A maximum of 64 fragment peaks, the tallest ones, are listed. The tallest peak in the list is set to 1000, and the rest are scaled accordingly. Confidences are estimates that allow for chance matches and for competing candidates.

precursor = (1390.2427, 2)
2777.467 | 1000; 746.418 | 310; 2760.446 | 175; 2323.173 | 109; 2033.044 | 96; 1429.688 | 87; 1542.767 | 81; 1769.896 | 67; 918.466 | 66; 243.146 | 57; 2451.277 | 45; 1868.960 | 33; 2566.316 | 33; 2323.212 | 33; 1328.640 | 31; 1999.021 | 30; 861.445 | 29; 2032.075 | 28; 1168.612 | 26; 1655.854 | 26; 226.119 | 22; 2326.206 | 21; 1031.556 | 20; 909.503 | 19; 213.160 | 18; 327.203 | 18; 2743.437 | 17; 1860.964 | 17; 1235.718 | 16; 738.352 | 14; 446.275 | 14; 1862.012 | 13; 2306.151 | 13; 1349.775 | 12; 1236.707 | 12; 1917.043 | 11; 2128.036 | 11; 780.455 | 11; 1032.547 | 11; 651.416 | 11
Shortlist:
- VLNKPVEEVNIITC(cam)HLGN(deam)GGSVSAIR picked at isotope +2, probability 90%
Modifications: carbamidomethylation on C14 and deamidation on N18
Elemental formula: C119H201N35O39S
Source protein: Acetate kinase (ackA, A0ABD0BSG2)
Species: Enterobacter cloacae
Precursor neutral mass: 2778.471 Da (M+2 peak)
Residues the ladder does not order: V1-L2, P5-V6, G19-V22, S23-R26
Matched peaks: 213.16 (b2+), 243.15 (internal NK), 327.20 (b3+), 446.28 (y4+), 651.42 (b6+), 746.42 (y8+), 780.46 (b7+), 861.45 (y9+), 909.50 (b8+), 918.47 (y10+), 1031.56 (y11+), 1168.61 (y12+), 1235.72 (b11+), 1328.64 (y13+), 1429.69 (y14+), 1542.77 (y15+), 1655.85 (y16+), 1769.90 (y17+), 1868.96 (y18+), 1917.04 (b17+), 2032.08 (b18+), 2306.15 (y22-NH3+), 2323.17 (y22+), 2451.28 (y23+), 2777.47 (prec+)

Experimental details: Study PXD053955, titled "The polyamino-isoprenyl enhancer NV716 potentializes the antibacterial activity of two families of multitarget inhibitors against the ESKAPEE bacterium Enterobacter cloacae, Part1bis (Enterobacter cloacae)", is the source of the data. Species of origin: Enterobacter cloacae. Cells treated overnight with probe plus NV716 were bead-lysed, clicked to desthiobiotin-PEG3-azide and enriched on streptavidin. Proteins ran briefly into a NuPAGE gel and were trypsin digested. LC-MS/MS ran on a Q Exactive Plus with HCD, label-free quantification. The proteins were cleaved with trypsin. These spectra were measured on Q Exactive Plus. Fragment m/z values are singly charged equivalents where a charge could be assigned, and as recorded otherwise.